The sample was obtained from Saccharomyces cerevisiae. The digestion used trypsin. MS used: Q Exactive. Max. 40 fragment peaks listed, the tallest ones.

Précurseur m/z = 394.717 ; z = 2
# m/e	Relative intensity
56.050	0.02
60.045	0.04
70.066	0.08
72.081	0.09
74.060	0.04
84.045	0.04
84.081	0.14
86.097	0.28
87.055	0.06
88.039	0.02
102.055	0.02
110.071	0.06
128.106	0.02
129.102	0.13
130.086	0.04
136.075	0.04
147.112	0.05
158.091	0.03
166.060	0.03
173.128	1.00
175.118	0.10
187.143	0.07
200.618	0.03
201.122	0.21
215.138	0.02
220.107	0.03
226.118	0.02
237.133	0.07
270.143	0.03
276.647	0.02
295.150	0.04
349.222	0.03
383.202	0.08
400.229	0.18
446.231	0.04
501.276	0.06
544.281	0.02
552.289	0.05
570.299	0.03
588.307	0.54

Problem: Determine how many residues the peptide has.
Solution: Its length is 7 residues.

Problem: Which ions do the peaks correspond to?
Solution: 60.045 [a(1)] | 70.066 [immonium P] | 74.060 [immonium T] | 84.045 [immonium Q-NH3] | 86.097 [immonium L/I] | 158.091 [y(1)-NH3] | 173.128 [a(2)] | 175.118 [y(1)] | 201.122 [b(2)] | 226.118 [internal-PQ] | 270.143 [b(3)-H2O] | 383.202 [y(3)-NH3] | 400.229 [y(3)] | 501.276 [y(4)] | 570.299 [y(5)-H2O] | 588.307 [y(5)]

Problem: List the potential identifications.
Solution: SLSTPQR, 99%

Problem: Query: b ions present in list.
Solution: b2.

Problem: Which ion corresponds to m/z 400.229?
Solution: Identity of m/z 400.229: y(3) - the last 3 residues (PQR), charge 1+.

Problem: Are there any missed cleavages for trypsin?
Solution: There are none.

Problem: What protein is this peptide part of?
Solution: Arrestin-related trafficking adapter 3 (ALY2, P47029), residues 774 to 780.